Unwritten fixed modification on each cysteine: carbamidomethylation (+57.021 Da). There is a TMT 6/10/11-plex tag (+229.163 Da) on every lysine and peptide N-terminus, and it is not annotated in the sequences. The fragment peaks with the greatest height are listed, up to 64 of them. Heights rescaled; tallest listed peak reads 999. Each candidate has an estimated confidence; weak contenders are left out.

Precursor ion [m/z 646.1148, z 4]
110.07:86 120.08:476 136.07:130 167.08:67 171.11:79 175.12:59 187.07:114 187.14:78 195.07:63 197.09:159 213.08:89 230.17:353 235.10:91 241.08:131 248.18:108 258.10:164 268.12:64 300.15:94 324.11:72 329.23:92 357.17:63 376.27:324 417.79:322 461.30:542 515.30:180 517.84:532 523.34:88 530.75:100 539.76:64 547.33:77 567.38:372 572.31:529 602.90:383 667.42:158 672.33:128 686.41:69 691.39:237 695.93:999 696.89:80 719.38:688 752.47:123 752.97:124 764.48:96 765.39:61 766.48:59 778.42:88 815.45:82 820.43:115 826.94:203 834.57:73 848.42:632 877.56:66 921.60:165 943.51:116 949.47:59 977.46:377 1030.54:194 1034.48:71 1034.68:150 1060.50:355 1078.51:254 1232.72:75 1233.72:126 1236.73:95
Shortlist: {"VGEGFEETLGEAVISTKK": "possible", "VGEGFEETLGEAVLSTKK": "possible"}
The I/L forms fit the peaks equally well.
Ion assignments under the best match:
* 376.27 = y1
* 834.57 = y3
* 417.79 = y3²⁺
* 921.60 = y4
* 461.30 = y4²⁺
* 1034.68 = y5
* 517.84 = y5²⁺
* 567.38 = y6²⁺
* 602.90 = y7²⁺
* 667.42 = y8²⁺
* 695.93 = y9²⁺
* 752.47 = y10²⁺
* 329.23 = b1
* 515.30 = b3
* 572.31 = b4
* 719.38 = b5
* 848.42 = b6
* 977.46 = b7
* 1078.51 = b8
* 1060.50 = b8-H2O
* 691.39 = a5
* 820.43 = a6
* 949.47 = a7
* 171.11 = int LG
* 187.07 = int GE
* 258.10 = int GEA
* 300.15 = int LGE
* 357.17 = int GEAV
* 120.08 = Imm-F
* 230.17 = whole tag
* 752.97 = y10²⁺ M+1

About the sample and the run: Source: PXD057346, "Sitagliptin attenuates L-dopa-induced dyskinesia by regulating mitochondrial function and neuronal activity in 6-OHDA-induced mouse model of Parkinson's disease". Sample from Mus musculus. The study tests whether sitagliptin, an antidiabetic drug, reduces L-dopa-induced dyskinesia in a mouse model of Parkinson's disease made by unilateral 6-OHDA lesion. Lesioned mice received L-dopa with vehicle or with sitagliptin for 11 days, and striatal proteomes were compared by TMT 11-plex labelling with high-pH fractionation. Sample conditions: run type: fraction series; material: striatum; mixed conditions: vehicle + L-dopa and sitagliptin + L-dopa; fraction: fraction 01. Protease: trypsin. Setup: Orbitrap Exploris 240, HCD.